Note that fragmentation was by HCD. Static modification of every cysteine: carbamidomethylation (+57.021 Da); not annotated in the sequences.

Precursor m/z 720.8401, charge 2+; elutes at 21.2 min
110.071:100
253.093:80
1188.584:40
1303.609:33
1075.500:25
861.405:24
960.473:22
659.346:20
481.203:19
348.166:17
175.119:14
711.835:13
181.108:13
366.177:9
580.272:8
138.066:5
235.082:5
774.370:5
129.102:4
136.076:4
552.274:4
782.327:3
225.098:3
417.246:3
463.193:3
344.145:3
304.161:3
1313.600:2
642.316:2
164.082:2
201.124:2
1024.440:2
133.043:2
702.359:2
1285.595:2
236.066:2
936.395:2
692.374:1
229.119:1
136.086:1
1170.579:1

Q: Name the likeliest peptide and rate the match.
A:
* HDLDVSDNQLER 99%

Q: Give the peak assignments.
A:
y1+: 175.12
y2+: 304.16
y3+: 417.25
y5+: 659.35
y6+: 774.37
y7+: 861.41
y8+: 960.47
y9+: 1075.50
y10+: 1188.58
y11+: 1303.61
b2+: 253.09
b3+: 366.18
b4+: 481.20
b5+: 580.27
b7+: 782.33
b9+: 1024.44
y5-NH3+: 642.32
y10-H2O+: 1170.58
y11-H2O+: 1285.60
b2-H2O+: 235.08
b3-H2O+: 348.17
b4-H2O+: 463.19
a2+: 225.10
a5+: 552.27
precursor-H2O++: 711.84
int(DL-CO): 201.12
int(DL): 229.12
int(DLD): 344.15
imm(H): 110.07

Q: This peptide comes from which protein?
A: Vasorin (VASN, Q6EMK4), residues 219 to 230.

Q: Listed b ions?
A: b2, b3, b4, b5, b7 and b9.

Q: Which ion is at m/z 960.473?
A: The annotation at m/z 960.473 is y8+, which stands for the last 8 residues (VSDNQLER), charge 1+.

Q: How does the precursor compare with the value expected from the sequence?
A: Against the calculated m/z of 720.8393, the error is +1.1 ppm.